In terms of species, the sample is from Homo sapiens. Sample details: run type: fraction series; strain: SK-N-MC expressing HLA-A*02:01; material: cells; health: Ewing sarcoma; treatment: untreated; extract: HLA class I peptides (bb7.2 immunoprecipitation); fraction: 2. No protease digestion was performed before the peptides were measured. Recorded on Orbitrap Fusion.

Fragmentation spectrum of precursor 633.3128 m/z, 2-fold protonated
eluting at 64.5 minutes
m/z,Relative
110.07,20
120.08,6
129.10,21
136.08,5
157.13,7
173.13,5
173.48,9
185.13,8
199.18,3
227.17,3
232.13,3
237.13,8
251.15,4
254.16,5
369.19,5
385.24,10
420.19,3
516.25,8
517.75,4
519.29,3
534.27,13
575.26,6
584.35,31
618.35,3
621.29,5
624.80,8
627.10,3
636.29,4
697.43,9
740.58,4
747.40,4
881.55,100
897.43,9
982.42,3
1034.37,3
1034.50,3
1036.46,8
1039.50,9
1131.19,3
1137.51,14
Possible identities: {"KTFEDYLHNV": "secure, 99%"}
PTMs: none; Formula: C58H84N14O18; Calculated mass: 1264.6088 Da; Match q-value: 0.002; Source protein: Insulin receptor (INSR, P06213); Location: 730-739; Taxon: Homo sapiens; Neutral mass: 1264.611 Da; Stretches of unproven order: F3-D5, Y6-L7, N9-V10
Interpreted peaks:
* 110.07 = imm(H)
* 120.08 = imm(F)
* 136.08 = imm(Y)
* 232.13 = y2+
* 369.19 = y3+
* 517.75 = b8++
* 621.29 = b5+
* 624.80 = p-NH3++
* 897.43 = b7+
* 1034.50 = b8+
* 1036.46 = y8+
* 1137.51 = y9+